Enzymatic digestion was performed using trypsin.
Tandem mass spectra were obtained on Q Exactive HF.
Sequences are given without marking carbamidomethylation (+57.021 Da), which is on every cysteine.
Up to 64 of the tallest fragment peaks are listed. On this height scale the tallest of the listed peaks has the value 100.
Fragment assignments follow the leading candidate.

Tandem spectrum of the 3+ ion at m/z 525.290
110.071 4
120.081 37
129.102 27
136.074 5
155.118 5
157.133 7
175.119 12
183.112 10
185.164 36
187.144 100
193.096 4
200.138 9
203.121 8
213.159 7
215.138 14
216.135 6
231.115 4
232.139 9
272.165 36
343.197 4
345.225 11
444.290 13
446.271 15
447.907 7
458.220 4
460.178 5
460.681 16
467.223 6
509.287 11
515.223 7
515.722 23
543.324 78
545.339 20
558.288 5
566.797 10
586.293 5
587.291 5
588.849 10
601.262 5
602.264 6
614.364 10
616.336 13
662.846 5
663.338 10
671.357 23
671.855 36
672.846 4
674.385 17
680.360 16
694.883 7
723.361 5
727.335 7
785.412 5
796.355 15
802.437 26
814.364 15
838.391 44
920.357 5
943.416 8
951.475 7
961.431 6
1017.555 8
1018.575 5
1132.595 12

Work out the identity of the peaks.
175.119 = y1 +R | 232.139 = y2 +G | 345.225 = y3 +I | 444.290 = y4 +V | 545.339 = y5 +T | 674.385 = y6 +E | 802.437 = y7 +Q | 1017.555 = y9 +SK | 509.287 = y9++ | 1132.595 = y10 +D | 566.797 = y10++ | 616.336 = y11++ +V | 680.360 = y12++ +Q | 215.138 = b2 +TI | 343.197 = b3 +Q | 671.855 = b12++ | 785.412 = y7-NH3 | 558.288 = y10-NH3++ | 671.357 = y12-H2O++ | 662.846 = b12-H2O++ | 663.338 = b12-NH3++ | 187.144 = a2 | 185.164 = int(VI-CO) | 213.159 = int(VI) | 216.135 = int(SK) | 458.220 = int(QETV)

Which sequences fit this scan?
1. TIQVDSKQETVIGR (confidence 99%)